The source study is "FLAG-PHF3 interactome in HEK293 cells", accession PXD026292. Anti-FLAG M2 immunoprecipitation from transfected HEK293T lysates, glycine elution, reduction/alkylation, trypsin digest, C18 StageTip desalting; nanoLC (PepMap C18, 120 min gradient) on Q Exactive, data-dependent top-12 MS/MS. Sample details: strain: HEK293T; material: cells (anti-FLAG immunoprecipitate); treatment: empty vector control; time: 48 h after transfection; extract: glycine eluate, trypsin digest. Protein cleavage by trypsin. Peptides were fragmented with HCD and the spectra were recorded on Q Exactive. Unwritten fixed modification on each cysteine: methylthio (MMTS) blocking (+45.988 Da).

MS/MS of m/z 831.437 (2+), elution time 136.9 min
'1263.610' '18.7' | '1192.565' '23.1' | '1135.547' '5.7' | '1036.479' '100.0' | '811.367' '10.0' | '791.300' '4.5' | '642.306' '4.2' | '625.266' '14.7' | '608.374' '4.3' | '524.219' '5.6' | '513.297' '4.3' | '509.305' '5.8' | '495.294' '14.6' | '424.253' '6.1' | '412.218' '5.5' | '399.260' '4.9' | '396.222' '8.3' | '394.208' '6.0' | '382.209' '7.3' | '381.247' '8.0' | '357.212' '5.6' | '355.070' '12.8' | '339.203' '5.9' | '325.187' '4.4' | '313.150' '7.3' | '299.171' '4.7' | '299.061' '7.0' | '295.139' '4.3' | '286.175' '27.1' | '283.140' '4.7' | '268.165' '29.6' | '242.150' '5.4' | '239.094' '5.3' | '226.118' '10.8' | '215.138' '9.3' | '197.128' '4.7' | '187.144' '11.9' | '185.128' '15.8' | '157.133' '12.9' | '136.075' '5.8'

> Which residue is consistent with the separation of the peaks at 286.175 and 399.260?
The spacing of 113.085 matches leucine or isoleucine (L/I), whose residue mass is 113.084.

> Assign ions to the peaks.
ion	m/z
y4	524.219
y5	625.266
y7	811.367
y9	1036.479
y10	1135.547
y11	1192.565
y12	1263.610
b2	185.128
b3	286.175
b4	399.260
b3-H2O	268.165
b4-H2O	381.247
b6-H2O	509.305
b7-H2O	608.374
a2	157.133
internal-IT-CO	187.144
internal-VP	197.128
internal-IT	215.138
internal-PQ	226.118
internal-IAG	242.150
internal-PQS-H2O	295.139
internal-PQS	313.150
internal-VPQ	325.187
internal-GVPQ	382.209
internal-VPQS	412.218
internal-PQSVTE	642.306

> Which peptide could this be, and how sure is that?
AITIAGVPQSVTECVK
Certainty: firm, 99%

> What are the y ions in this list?
y4, y5, y7, y9, y10, y11 and y12.

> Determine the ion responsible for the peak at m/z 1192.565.
Ion y11 is the peak at m/z 1192.565: the last 11 residues (GVPQSVTECVK), charge 1+.

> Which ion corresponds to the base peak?
m/z 1036.479 corresponds to y9, i.e. the last 9 residues (PQSVTECVK), charge 1+.